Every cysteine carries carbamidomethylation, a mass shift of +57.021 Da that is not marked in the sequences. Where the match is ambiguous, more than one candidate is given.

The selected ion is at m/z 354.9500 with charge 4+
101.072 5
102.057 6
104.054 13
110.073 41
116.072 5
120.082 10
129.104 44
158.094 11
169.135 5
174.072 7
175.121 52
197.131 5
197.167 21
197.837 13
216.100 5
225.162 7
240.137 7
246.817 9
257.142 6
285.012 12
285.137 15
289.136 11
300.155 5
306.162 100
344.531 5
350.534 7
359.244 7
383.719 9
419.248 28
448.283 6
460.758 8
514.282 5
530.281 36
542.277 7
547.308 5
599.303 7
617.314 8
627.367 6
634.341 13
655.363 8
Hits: {"KIEKFHSQLMR": 0.99}
Mods: none
Molecular formula: C63H105N19O16S
Theoretical neutral mass: 1415.7707 Da
Mass error: +0.1 ppm
Intensity explained: 67%
From protein: Signal recognition particle 9 kDa protein (SRP9, P49458)
Species: Homo sapiens
Measured neutral mass: 1415.771 Da
Annotated peaks:
101.072 5 imm. Q
102.057 6 imm. E
104.054 13 imm. M
110.073 41 imm. H
116.072 5 ?
120.082 10 imm. F
129.104 44 ?
158.094 11 y1-NH3
169.135 5 ?
174.072 7 ?
175.121 52 y1
197.131 5 ?
197.167 21 ?
197.837 13 ?
216.100 5 int SQ
225.162 7 b2-NH3
240.137 7 ?
246.817 9 ?
257.142 6 int FH-CO
285.012 12 ?
285.137 15 int FH
289.136 11 y2-NH3
300.155 5 ?
306.162 100 y2
344.531 5 ?
350.534 7 ?
359.244 7 ?
383.719 9 b6-NH3(2+)
419.248 28 y3
448.283 6 ?
460.758 8 ?
514.282 5 ?
530.281 36 y4-NH3
542.277 7 int EKFH
547.308 5 y4
599.303 7 ?
617.314 8 y5-NH3
627.367 6 ?
634.341 13 y5
655.363 8 ?

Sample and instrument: Species of origin: Homo sapiens. Conditions of this sample: strain: HEK293; material: cells; fraction: 04. Enzymatic digestion was performed using trypsin. Method used for fragmentation: HCD.